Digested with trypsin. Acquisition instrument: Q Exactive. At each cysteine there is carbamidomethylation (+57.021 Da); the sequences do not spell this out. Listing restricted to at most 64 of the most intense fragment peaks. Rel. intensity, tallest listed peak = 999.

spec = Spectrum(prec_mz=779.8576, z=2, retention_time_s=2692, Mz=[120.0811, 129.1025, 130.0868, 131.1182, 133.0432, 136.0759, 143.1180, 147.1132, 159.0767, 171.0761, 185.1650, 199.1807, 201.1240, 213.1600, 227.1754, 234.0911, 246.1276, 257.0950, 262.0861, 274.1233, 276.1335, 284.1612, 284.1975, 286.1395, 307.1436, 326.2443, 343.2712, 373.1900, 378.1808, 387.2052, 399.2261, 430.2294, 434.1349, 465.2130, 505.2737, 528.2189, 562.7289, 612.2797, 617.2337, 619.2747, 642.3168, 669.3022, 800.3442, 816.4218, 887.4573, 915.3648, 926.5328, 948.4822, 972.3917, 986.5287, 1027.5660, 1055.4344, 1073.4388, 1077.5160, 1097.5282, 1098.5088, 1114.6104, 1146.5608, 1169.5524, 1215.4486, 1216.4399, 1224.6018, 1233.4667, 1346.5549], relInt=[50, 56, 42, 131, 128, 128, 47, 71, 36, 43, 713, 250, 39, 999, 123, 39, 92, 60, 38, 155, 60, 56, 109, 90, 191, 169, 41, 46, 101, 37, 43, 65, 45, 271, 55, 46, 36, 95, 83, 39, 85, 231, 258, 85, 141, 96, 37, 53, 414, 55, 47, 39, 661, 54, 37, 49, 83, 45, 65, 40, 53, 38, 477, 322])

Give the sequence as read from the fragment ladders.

The precursor, m/z 779.8576 with charge state 2+, has neutral mass 1557.701 Da.

Stepping through the y ions from the C-terminus, beginning from water plus a proton (19.018):
y1 147.1132: +128.0954 = K
y2 307.1436: +160.0304 = C(+57.02)
y3 378.1808: +71.0372 = A
y4 465.2130: +87.0322 = S
y5 612.2797: +147.0667 = F
y6 669.3022: +57.0225 = G
y7 800.3442: +131.0420 = M
y8 915.3648: +115.0206 = D
y9 972.3917: +57.0269 = G
y10 1073.4388: +101.0471 = T
y11 1233.4667: +160.0279 = C(+57.02)
y12 1346.5549: +113.0882 = L/I
How far from the last y ion to MH+? 212.15 = a gap that fits L/I + V (order open)

Here is the b series, read from the N-terminus and starting from a proton (1.007):
b2 213.1600: +212.1527 = a gap that fits L/I + V (order open)
b3 326.2443: +113.0843 = L/I

Putting the steps together: <212.1527>LCTGDMGFSACK. This is not a full sequence. L stands for leucine or isoleucine, which have the same mass.

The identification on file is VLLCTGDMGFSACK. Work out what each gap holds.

212.1527 = VL (calculated 212.152)
Its calculated mass is 1557.699 Da, and the precursor gives 1557.701.

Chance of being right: 99%
Labelled peaks: 213.1600 b2, 185.1650 a2, 1073.4388 y10, 1233.4667 y11, 972.3917 y9, 1346.5549 y12, 465.2130 y4, 800.3442 y7, 199.1807 int(LL-CO), 669.3022 y6, 307.1436 y2, 326.2443 b3, 274.1233 int(LC), 133.0432 immonium C(cam), 227.1754 int(LL), 378.1808 y3, 915.3648 y8, 612.2797 y5, 246.1276 int(LC-CO), 617.2337 y11++, 147.1132 y1, 129.1025 y1-H2O, 1216.4399 y11-NH3, 120.0811 immonium F, 528.2189 y10-H2O++, 434.1349 int(CTGD), 130.0868 y1-NH3, 1215.4486 y11-H2O, 234.0911 int(CT-CO), 1055.4344 y10-H2O, 262.0861 int(CT), 387.2052 int(LLC), 159.0767 int(TG)